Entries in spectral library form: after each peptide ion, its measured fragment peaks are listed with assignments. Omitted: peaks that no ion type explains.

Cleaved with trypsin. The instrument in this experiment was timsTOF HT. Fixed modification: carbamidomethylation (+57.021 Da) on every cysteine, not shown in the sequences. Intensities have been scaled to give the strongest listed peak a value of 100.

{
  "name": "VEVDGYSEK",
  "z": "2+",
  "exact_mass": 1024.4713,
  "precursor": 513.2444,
  "data": [[229.119,3,"b2"],[363.191,5,"y3"],[526.250,3,"y4"],[583.273,24,"y5"],[663.303,2,"b6"],[680.293,4,"y6-H2O"],[698.302,44,"y6"],[779.356,6,"y7-H2O"],[797.369,100,"y7"],[908.407,8,"y8-H2O"],[926.413,33,"y8"]]
}
Probability correct: 99%

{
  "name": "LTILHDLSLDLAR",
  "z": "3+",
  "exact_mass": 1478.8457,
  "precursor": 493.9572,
  "data": [[364.239,10,"internal-ILH"],[474.271,9,"y4"],[576.820,28,"y10^2"],[587.359,16,"y5"],[633.362,38,"y11^2"],[633.869,48,"y11^2+i"],[674.389,27,"y6"],[787.464,11,"y7"],[902.493,44,"y8"],[988.579,9,"b9-H2O"],[1039.557,65,"y9"],[1348.761,13,"y12-H2O"],[1366.776,100,"y12"]]
}
Probability correct: 99%